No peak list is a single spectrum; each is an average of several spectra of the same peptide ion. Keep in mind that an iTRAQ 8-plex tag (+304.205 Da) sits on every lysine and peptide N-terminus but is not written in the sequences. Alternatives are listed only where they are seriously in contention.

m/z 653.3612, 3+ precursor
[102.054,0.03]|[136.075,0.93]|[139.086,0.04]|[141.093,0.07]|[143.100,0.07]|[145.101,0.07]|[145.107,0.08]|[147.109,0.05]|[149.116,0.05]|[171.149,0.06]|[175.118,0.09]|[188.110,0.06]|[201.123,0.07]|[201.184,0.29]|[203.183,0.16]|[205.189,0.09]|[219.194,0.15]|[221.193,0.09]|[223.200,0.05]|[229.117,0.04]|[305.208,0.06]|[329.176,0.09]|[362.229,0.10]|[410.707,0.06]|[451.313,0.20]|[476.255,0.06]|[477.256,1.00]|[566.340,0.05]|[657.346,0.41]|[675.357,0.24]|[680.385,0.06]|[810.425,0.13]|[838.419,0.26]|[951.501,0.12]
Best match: GDPTYLVVENDK
Confidence: very strong
Residues whose order the peaks leave open: P3-T4, V7-E9
Assignments:
102.054  imm(E)
136.075  imm(Y)
201.123  internal-VE-CO
229.117  internal-VE
305.208  intact tag
362.229  b1
451.313  y1
477.256  b2
566.340  y2
657.346  b4-H2O
675.357  b4
680.385  y3
810.425  a5
838.419  b5
951.501  b6

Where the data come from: Sample organism: Arabidopsis thaliana. The fragments were produced by HCD.